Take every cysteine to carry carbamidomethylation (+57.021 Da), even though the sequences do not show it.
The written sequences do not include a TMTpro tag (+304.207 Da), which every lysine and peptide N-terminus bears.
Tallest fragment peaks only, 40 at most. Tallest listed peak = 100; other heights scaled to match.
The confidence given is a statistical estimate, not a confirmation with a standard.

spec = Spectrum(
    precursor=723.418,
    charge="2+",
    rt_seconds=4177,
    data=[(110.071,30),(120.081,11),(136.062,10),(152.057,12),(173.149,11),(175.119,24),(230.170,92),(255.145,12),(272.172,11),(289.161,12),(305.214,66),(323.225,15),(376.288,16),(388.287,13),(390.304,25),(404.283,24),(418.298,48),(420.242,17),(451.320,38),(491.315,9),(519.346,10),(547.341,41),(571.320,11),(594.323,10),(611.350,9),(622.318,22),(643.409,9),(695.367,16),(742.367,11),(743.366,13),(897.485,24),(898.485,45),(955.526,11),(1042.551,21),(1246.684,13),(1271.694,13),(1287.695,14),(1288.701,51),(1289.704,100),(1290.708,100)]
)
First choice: VSPTSVPTTPR
Match confidence: 0.90
Formula: C57[13C]7H109N15[15N]2O20
Calculated mass: 1444.8210 Da
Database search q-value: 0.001
From protein: Sterol regulatory element-binding protein 2 (SREBF2, Q12772)
Neutral mass: 1444.821 Da
Order taken from the database: P3-V6, P7-T9
Fragment matches:
cleaved tag: 305.214
y1: 175.119
b1: 404.283
y10: 1042.551
a1: 376.288
y2-NH3: 255.145
y5: 571.320
y9: 955.526
y2: 272.172
b2: 491.315

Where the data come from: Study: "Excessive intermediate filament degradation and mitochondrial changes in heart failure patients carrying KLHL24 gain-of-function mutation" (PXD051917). The biological material was derived from Homo sapiens. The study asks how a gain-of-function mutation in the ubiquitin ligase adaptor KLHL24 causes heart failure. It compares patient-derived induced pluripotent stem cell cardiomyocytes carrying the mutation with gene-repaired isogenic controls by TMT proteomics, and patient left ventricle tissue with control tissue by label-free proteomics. Digestion was done with trypsin. Instrument and fragmentation method: Orbitrap Exploris 480, HCD.